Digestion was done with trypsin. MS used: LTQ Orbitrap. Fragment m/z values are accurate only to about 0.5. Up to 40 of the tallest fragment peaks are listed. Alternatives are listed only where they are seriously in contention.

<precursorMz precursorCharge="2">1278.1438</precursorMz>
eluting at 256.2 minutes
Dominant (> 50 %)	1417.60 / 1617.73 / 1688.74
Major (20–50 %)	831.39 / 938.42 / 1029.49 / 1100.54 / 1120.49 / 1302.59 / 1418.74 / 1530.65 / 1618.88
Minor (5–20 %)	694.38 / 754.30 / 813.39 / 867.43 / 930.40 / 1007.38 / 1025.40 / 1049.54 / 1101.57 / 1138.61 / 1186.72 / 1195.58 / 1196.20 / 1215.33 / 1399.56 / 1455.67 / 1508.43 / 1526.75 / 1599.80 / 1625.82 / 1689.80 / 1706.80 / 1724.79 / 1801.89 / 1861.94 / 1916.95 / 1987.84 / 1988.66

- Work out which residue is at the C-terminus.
  Phenylalanine, i.e. F.

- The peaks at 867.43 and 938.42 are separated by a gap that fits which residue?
  The match is alanine (A): gap 70.99, residue mass 71.04.

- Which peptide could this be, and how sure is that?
  LQVVQADIASIDSDAVVHPTNTDF
Confidence in the match: secure
Also possible: -

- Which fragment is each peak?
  {"694.38": "y6", "754.30": "b7", "813.39": "y7-H2O", "831.39": "y7", "867.43": "b8", "930.40": "y8", "938.42": "b9", "1007.38": "b10-H2O", "1025.40": "b10", "1029.49": "y9", "1049.54": "y20-H2O^2", "1100.54": "y10", "1101.57": "y10 isotope", "1120.49": "b11-H2O", "1138.61": "b11", "1186.72": "b23-H2O^2", "1195.58": "b23^2", "1302.59": "y12", "1399.56": "y13-H2O", "1417.60": "y13", "1418.74": "y13 isotope", "1455.67": "b14", "1526.75": "b15", "1530.65": "y14", "1599.80": "y15-H2O", "1617.73": "y15", "1618.88": "y15 isotope", "1625.82": "b16", "1688.74": "y16", "1689.80": "y16 isotope", "1706.80": "b17-H2O", "1724.79": "b17", "1801.89": "y17", "1861.94": "b18", "1916.95": "y18", "1987.84": "y19", "1988.66": "y19 isotope"}

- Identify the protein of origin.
  Core histone macro-H2A.1 (MACROH2A1, O75367), residues 197 to 220.

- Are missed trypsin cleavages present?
  Missed cleavages: none.

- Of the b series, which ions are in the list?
  b7, b8, b9, b10, b11, b14, b15, b16, b17, b18 and b23.